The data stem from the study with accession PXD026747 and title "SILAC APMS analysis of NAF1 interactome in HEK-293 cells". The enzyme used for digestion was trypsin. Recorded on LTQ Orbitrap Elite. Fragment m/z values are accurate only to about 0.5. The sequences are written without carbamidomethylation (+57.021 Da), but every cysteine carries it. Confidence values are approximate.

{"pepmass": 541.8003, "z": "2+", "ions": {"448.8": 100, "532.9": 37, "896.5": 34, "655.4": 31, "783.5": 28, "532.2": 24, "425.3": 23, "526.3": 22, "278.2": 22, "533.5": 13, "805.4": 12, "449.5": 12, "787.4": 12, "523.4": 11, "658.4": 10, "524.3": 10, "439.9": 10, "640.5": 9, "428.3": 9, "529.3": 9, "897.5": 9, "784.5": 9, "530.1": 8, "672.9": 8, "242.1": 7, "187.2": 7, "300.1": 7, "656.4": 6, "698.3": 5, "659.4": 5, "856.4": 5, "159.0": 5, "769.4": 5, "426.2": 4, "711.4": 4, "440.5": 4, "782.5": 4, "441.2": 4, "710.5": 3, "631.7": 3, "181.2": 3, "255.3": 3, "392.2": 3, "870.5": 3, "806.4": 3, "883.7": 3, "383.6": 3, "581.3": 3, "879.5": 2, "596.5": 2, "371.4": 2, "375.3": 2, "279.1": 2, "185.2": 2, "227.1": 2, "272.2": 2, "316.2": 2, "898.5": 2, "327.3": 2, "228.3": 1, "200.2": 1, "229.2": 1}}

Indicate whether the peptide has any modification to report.
Yes. On the peptide: a heavy SILAC label on R9.

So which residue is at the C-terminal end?
The residue is arginine (R).

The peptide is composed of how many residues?
Number of residues: 9.

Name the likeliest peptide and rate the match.
SVLQETFPR[Label:13C(6)] 0.99

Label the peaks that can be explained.
m/z 159.0: a2
m/z 181.2: y1
m/z 187.2: b2
m/z 278.2: y2
m/z 300.1: b3
m/z 392.2: y6++
m/z 425.3: y3
m/z 426.2: y3 M+1
m/z 428.3: b4
m/z 439.9: y7-H2O++
m/z 448.8: y7++
m/z 526.3: y4
m/z 532.9: p-H2O++
m/z 655.4: y5
m/z 656.4: y5 M+1
m/z 658.4: b6
m/z 659.4: b6 M+1
m/z 783.5: y6
m/z 784.5: y6 M+1
m/z 787.4: b7-H2O
m/z 805.4: b7
m/z 806.4: b7 M+1
m/z 879.5: y7-NH3
m/z 896.5: y7
m/z 897.5: y7 M+1